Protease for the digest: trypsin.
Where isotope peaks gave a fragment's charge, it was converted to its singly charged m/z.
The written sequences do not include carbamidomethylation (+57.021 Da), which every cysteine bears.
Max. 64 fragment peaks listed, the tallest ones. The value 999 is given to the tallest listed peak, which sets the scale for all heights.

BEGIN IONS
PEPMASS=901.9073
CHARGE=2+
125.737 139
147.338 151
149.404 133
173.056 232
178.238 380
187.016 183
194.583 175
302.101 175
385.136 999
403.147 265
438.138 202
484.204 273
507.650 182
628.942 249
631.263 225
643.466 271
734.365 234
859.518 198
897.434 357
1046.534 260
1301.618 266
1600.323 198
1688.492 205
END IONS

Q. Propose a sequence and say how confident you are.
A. [Carbamyl]-EETVEQFYSSAVNEK (prob. 0.90)

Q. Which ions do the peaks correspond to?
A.
b3-H2O	385.136
y8	897.434
b4-H2O	484.204
y11	1301.618
b3	403.147
y7	734.365
b1	173.056
b5	631.263
b2	302.101

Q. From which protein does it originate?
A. Ubiquitin carboxyl-terminal hydrolase (LOC113501723, A0A7E5WEZ2, Trichoplusia ni), residues 529 to 543.

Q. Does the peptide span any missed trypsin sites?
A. Missed cleavages: none.

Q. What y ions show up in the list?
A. y7, y8 and y11.

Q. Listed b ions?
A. b1, b2, b3 and b5.